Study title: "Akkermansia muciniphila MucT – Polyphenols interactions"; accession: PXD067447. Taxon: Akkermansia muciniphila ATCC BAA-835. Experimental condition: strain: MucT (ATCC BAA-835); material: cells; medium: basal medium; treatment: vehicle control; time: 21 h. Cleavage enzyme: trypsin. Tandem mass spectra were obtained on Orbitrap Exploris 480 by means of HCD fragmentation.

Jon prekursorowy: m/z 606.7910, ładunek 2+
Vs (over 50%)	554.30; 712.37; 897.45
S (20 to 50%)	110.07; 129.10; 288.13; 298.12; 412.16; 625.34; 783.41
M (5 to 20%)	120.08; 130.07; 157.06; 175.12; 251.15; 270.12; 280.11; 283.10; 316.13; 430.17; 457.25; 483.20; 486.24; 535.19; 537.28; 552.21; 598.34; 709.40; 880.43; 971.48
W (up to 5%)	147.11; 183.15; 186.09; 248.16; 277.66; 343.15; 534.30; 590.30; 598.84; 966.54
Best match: EWNASAPGPQR - high, 99%
Theoretical neutral mass: 1211.5683 Da; Precursor mass error: -0.7 ppm; Explained intensity: 66%; Bonds covered: 7 of 10; Organism: Akkermansia muciniphila; Residues whose order the peaks leave open: E1-W2, G8-Q10
Explained peaks: {"y1": 175.12, "y4": 457.25, "y5": 554.30, "y5²⁺": 277.66, "y6": 625.34, "y7": 712.37, "y8": 783.41, "y9": 897.45, "b2": 316.13, "b3": 430.17, "y5-NH3": 537.28, "y9-NH3": 880.43, "b2-H2O": 298.12, "b3-H2O": 412.16, "b4-H2O": 483.20, "a2": 288.13, "NA internal": 186.09}